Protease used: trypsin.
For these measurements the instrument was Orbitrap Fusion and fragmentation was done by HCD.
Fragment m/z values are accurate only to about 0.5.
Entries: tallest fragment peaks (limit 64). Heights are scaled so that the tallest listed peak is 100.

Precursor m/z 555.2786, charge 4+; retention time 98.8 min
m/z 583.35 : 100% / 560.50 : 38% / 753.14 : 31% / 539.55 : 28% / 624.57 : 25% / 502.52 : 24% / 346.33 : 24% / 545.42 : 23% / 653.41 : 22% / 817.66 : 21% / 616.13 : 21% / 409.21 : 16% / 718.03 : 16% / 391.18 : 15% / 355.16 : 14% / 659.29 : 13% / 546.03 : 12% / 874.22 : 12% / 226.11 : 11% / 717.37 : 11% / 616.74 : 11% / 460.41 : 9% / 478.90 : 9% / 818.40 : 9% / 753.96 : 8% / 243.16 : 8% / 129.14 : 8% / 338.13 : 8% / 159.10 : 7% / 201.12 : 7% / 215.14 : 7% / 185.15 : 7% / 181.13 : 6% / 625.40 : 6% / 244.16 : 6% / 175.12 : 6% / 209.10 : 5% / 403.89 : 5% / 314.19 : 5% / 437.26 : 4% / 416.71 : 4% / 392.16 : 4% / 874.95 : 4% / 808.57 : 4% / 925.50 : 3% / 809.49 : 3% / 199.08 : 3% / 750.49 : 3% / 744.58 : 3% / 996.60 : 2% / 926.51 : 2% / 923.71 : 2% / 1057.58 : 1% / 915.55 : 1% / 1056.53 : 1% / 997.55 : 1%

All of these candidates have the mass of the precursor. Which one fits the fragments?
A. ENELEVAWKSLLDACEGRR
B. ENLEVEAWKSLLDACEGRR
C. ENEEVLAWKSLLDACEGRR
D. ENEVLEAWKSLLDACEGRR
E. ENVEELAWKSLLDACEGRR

Chosen: D (ENEVLEAWKSLLDACEGRR). Ion matches (b and y): 16 for A, 16 for B, 18 for C, 20 for D and 18 for E.

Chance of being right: 0.99
Assigned peaks:
m/z 175.12: y_1
m/z 346.33: y_6++
m/z 403.89: y_7++
m/z 460.41: y_8++
m/z 560.50: y_10++
m/z 624.57: y_11++
m/z 416.71: y_11+++
m/z 717.37: y_12++
m/z 478.90: y_12+++
m/z 753.14: y_13++
m/z 502.52: y_13+++
m/z 817.66: y_14++
m/z 545.42: y_14+++
m/z 874.22: y_15++
m/z 583.35: y_15+++
m/z 659.29: y_17+++
m/z 314.19: y_2-NH3
m/z 808.57: y_14-H2O++
m/z 226.11: b_2-H2O
m/z 355.16: b_3-H2O
m/z 616.13: y_16+++ or y_11-NH3++
m/z 159.10: imm(W)